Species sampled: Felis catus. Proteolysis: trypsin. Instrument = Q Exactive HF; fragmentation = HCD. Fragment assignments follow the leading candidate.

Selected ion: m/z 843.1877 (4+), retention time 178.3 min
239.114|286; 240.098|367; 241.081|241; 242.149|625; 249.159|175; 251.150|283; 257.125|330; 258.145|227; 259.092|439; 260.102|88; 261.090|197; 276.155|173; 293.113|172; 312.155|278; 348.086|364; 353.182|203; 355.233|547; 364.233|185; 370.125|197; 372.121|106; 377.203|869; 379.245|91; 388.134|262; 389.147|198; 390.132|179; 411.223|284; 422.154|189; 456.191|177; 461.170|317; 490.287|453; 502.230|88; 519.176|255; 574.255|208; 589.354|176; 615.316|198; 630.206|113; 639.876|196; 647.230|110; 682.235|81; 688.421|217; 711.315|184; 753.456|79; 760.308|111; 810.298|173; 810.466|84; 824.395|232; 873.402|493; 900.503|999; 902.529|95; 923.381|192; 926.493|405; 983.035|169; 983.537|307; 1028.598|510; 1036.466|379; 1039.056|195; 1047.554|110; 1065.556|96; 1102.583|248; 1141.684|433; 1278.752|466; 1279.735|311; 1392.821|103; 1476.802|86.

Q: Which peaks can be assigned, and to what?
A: y(2) +EK (276.155); y(3) +T (377.203); y(4) +I (490.287); y(5) +V (589.354); y(6) +V (688.421); y(8) +PD (900.503); y(9) +K (1028.598); y(10) +L (1141.684); y(11) +H (1278.752); y(11)++ (639.876); y(14)++ +DII (810.466); y(16)++ +CE (926.493); y(17)++ +L (983.035); b(3) +ILQ (355.233); b(5) +ME (615.316); b(7) +EE (873.402); b(8) +Y (1036.466); y(2)-H2O (258.145); y(19)-NH3++ (1102.583); internal-EE-H2O (241.081); internal-LQ (242.149); internal-IH (251.150); internal-QQ (257.125); internal-EE (259.092); internal-ME (261.090); internal-EY (293.113); internal-PDV (312.155); internal-CED (348.086); internal-IIH (364.233); internal-EEE-H2O (370.125); internal-MEE-H2O (372.121); internal-HLK (379.245); internal-EEE (388.134); internal-QME (389.147); internal-MEE (390.132); internal-PDVV (411.223); internal-EEY (422.154); internal-LCED (461.170); internal-LQME (502.230); internal-MEEE (519.176); y(17)++ iso1 (983.537)

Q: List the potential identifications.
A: ILQMEEEYIQQLCEDIIHLKPDVVITEK (0.99)

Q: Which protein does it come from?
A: T-complex protein 1 subunit gamma (CCT3, A0ABI7XF76), residues 267 to 294.

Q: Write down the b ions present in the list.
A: b3, b5, b7 and b8.